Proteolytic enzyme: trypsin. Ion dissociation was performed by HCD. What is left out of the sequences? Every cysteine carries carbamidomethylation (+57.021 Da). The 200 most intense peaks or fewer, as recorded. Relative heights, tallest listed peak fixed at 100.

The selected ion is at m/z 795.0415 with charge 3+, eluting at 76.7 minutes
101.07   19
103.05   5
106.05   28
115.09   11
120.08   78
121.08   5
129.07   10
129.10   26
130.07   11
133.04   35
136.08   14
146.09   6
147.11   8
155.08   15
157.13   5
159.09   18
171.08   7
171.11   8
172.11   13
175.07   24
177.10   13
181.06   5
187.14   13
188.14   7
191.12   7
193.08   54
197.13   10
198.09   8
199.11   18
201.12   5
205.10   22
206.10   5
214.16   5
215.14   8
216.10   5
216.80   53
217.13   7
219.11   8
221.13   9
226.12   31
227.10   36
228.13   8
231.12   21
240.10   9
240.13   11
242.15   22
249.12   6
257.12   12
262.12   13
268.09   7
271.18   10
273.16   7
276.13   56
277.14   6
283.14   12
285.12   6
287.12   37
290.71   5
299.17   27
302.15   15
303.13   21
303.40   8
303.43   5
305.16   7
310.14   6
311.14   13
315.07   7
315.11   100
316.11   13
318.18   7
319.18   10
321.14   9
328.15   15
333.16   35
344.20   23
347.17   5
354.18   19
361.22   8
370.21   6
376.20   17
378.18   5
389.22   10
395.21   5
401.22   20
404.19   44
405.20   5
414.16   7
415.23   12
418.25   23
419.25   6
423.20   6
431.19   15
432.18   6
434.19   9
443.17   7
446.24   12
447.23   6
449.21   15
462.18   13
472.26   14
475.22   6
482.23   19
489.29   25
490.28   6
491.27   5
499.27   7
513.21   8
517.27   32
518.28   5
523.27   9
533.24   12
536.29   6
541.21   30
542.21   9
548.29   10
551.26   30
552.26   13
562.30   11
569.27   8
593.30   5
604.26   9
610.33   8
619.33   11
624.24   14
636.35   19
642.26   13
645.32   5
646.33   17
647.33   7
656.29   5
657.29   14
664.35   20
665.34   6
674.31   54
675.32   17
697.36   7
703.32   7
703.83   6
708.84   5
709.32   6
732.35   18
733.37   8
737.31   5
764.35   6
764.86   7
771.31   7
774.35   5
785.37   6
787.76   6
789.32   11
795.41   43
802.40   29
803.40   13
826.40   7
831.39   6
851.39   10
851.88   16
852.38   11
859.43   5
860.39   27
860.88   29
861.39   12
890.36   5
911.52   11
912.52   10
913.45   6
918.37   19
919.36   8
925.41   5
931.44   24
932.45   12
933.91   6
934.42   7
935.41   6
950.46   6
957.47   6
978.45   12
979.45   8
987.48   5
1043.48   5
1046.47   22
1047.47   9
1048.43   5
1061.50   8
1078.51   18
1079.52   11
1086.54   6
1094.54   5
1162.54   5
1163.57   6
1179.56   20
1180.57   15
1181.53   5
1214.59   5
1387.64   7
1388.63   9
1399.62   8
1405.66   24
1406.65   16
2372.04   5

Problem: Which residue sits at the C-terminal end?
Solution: S (serine).

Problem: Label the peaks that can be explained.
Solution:
315.11	int(PGC)
120.08	imm(F)
276.13	int(GFA)
193.08	y2
674.31	y6
133.04	imm(C(cam))
517.27	b6
541.21	int(PGCPE)
860.88	y15++ 13C
802.40	y7
106.05	y1
299.17	b4
860.39	y15++
931.44	y8
1405.66	y12
175.07	y2-H2O
418.25	a5
242.15	b3
303.13	y3-H2O
664.35	b7
1179.56	y10
354.18	int(PQQ)
101.07	a2
732.35	int(PETFEK)
1078.51	y9
675.32	y6 13C
646.33	b7-H2O
1406.65	y12 13C
851.88	y15-NH3++
328.15	int(PET)
431.19	y4-H2O
302.15	int(FPG)
1180.57	y10 13C
657.29	y6-NH3
803.40	y7 13C
316.11	int(PGC) 13C
462.18	int(FPGC)
446.24	b5
978.45	b10
932.45	y8 13C
861.39	y15++ 13C2
852.38	y15-NH3++ 13C
1079.52	y9 13C
129.07	b2
389.22	int(AIGF)
851.39	y15-H2O++
271.18	a4
604.26	int(PETFE)
321.14	y3
1388.63	y12-NH3
542.21	int(PGCPE) 13C
569.27	int(PQQQS)
979.45	b10 13C
647.33	b7-H2O 13C
499.27	b6-H2O
1387.64	y12-H2O
419.25	a5 13C
310.14	int(PET-H2O)
933.91	y16++
423.20	int(GFAF)
950.46	a10
913.45	y8-H2O
432.18	y4-NH3
785.37	y7-NH3
277.14	int(GFA) 13C
214.16	a3
121.08	imm(F) 13C
1162.54	y10-NH3
656.29	y6-H2O
925.41	y16-NH3++
774.35	y13-H2O++
518.28	b6 13C

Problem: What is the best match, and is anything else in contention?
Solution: GAIGFAFPGCPETFEKPQQQSS
Estimated probability: 0.99

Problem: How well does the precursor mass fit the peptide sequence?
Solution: We calculate m/z 795.0390, so the error is +3.2 ppm.

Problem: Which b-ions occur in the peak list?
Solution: b2, b3, b4, b5, b6, b7 and b10.

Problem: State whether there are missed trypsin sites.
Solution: None.

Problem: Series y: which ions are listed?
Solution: y1, y2, y3, y6, y7, y8, y9, y10, y12, y15 and y16.